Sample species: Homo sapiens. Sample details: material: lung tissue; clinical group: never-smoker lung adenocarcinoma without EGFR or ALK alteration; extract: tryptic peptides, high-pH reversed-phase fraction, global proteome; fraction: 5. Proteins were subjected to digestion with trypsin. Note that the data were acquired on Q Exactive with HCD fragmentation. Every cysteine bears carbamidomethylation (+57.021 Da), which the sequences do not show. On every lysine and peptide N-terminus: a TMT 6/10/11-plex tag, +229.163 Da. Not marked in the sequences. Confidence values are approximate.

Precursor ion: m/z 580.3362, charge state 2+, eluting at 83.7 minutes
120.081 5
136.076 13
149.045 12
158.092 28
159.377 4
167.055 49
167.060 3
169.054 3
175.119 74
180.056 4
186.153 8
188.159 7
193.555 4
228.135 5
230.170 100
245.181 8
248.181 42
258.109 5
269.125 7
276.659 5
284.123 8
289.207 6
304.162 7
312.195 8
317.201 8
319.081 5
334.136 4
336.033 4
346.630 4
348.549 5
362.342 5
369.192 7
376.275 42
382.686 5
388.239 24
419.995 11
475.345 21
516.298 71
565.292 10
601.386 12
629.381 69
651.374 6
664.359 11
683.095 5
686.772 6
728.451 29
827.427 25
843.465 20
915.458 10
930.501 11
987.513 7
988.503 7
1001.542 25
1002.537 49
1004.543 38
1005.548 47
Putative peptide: SAQLVQER (99%)
Chemical formula: C46[13C]4H87N14[15N]O16
Share of listed intensity explained: 44%
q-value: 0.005
Protein: Trinucleotide repeat-containing gene 18 protein (TNRC18, O15417)
Position in protein: 929-936
Matched peaks: 158.092 (y1-NH3), 175.119 (y1), 230.170 (tag ion), 289.207 (a1), 304.162 (y2), 317.201 (b1), 388.239 (b2), 516.298 (b3), 601.386 (a4), 629.381 (b4), 728.451 (b5), 843.465 (y7)